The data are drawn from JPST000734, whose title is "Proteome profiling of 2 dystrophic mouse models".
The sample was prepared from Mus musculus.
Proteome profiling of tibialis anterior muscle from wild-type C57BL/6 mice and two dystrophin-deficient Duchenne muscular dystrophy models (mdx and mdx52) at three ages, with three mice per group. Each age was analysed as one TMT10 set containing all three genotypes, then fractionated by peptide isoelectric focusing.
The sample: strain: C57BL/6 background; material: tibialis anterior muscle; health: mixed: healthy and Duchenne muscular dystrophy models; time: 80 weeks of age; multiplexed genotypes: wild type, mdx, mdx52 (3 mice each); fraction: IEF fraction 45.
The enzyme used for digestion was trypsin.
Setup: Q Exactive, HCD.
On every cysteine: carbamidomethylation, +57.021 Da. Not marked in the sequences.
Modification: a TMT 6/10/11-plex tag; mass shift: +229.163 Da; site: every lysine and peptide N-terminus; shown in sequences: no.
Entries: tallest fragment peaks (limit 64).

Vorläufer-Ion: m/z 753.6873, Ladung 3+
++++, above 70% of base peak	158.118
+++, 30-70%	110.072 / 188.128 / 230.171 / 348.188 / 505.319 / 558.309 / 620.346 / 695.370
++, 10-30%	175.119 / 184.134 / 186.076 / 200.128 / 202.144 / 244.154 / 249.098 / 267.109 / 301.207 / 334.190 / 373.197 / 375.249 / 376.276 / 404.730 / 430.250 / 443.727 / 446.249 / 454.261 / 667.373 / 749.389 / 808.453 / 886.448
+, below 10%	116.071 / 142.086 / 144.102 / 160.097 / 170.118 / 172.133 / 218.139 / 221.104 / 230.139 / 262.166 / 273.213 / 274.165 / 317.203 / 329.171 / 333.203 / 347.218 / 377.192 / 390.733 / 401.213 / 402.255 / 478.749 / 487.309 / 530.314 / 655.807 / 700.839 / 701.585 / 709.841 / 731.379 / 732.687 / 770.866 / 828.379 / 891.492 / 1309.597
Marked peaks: 110.072: imm. H, 230.171: tag ion, 244.154: y2-H2O++, 249.098: internal EH-H2O, 267.109: internal EH, 273.213: a1+, 301.207: b1+, 348.188: b4++, 376.276: y1+, 402.255: a2+, 404.730: b5++, 430.250: b2+, 443.727: y5++, 487.309: y2-H2O+, 505.319: y2+, 530.314: a3+, 558.309: b3+, 620.346: y3+, 667.373: a4+, 695.370: b4+, 731.379: y4-H2O+, 749.389: y4+, 808.453: b5+, 886.448: y5+, 891.492: b6-CH4SO+
Interpretation: AEQHLM(ox)CEEHEDEK
Confidence: 99%
PTMs: oxidation on M6; Formula: C87[13C]8H149N23[15N]2O34S2; Calculated monoisotopic mass: 2258.0349 Da; Error: +2.3 ppm; Share of listed intensity explained: 53%; Protein's organism: Mus musculus